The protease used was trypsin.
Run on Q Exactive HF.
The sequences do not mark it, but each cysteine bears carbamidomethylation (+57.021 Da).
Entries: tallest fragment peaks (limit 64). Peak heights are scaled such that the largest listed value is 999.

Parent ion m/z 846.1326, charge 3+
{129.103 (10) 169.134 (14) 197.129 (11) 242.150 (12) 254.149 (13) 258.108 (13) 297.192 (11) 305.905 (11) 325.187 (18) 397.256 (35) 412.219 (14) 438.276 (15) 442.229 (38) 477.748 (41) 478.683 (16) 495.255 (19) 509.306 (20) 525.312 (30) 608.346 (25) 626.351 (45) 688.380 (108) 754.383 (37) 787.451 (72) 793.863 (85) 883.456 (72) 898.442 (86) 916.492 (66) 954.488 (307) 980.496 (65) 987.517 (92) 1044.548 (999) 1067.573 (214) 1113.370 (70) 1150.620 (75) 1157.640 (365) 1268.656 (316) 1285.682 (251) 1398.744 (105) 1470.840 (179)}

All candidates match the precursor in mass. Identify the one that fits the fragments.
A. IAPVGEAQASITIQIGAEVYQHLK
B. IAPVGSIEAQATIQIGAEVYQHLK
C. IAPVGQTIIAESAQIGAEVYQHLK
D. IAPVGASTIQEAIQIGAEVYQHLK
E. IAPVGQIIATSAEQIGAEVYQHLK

D
For the b and y ions, the match counts are 10 for A, 10 for B, 10 for C, 12 for D and 10 for E.

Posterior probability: 99%
Annotated peaks: 1044.548 = y(9), 1157.640 = y(10), 1268.656 = y(11)-NH3, 1285.682 = y(11), 1067.573 = b(11), 688.380 = y(5), 987.517 = y(8), 787.451 = y(6), 916.492 = y(7), 442.229 = IQEA internal, 397.256 = y(3), 525.312 = y(4), 509.306 = b(6), 325.187 = APVG internal, 438.276 = b(5), 412.219 = PVGAS internal, 169.134 = PV-CO internal, 258.108 = QE internal, 254.149 = PVG internal, 242.150 = IQ internal, 197.129 = PV internal, 129.103 = y(1)-H2O